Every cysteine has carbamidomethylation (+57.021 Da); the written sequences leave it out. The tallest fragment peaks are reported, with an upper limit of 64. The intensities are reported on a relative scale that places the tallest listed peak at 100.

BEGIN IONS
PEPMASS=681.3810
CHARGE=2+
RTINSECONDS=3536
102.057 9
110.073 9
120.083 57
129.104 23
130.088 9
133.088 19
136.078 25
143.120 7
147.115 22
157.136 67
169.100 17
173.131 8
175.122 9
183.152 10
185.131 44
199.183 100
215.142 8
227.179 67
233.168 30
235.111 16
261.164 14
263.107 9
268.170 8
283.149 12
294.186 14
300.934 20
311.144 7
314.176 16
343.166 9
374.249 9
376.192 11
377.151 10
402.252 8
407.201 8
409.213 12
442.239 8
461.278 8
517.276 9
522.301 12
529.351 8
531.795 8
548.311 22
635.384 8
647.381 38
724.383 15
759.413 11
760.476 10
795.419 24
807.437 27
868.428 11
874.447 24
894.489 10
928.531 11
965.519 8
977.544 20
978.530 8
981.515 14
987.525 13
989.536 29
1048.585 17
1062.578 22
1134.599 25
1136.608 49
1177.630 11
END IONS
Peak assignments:
y1 +K	147.115
y2 +F	294.186
y3 +D	409.213
y4 +I	522.301
y5 +I	635.384
y7 +GD	807.437
y9 +GL	977.544
y10 +A	1048.585
y11 +E	1177.630
b2 +AI	185.131
b3 +E	314.176
b5 +AG	442.239
y1-H2O	129.104
y1-NH3	130.088
a2	157.136
int. GLGD	343.166
int. IDF	376.192
imm E	102.057
imm F	120.083
Proposed peptides:
  AIEAGLGDIIDFK: near certain, 99%
Monoisotopic mass: 1360.7238 Da
Mass error: +17.3 ppm
Backbone bonds with an ion: 10 of 12
From protein: Class I SAM-dependent RNA methyltransferase (CNY62_10755, A0A1D2KLR2)
Taxon: Brochothrix thermosphacta
Precursor neutral mass: 1360.747 Da
Cleavage: one end was not made by the enzyme
Order taken from the database: A1-I2, G7-D8

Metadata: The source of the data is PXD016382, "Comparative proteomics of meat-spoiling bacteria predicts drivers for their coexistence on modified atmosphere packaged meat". Conditions of this sample: material: bacterial cells; medium: meat simulation medium; time: exponential growth phase. The peptides result from digestion with trypsin. Mass spectrometer Q Exactive HF-X, fragmentation HCD.